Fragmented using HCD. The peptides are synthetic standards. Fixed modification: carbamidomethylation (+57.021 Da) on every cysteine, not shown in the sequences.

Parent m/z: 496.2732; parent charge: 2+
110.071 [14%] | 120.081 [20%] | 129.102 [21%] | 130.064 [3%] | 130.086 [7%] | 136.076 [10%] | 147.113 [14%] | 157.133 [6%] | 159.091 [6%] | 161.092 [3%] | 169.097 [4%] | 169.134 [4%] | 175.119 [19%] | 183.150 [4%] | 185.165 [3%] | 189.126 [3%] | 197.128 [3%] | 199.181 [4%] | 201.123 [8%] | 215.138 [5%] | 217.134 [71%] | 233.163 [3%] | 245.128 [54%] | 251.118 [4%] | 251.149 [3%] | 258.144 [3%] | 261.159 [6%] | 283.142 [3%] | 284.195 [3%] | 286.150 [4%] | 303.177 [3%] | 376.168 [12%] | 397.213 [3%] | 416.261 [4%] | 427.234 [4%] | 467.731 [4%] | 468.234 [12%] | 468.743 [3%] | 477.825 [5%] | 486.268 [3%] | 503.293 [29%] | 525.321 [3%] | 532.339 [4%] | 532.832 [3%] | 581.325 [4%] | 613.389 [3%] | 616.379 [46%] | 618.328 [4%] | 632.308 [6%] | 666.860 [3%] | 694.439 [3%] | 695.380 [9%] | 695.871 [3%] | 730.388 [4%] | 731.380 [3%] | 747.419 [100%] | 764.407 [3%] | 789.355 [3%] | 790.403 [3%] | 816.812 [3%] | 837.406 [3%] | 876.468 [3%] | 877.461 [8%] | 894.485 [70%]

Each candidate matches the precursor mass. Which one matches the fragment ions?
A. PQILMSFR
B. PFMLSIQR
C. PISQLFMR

Chosen: B (PFMLSIQR). The number of matched b and y ions is 2 for A, 9 for B and 2 for C.

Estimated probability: 99%
Fragment annotation: 120.08 F immonium, 175.12 y1, 201.12 int. LS, 217.13 a2, 245.13 b2, 286.15 y2-NH3, 303.18 y2, 376.17 b3, 416.26 y3, 486.27 y4-NH3, 503.29 y4, 616.38 y5, 730.39 y6-NH3, 747.42 y6, 876.47 y7-H2O, 877.46 y7-NH3, 894.49 y7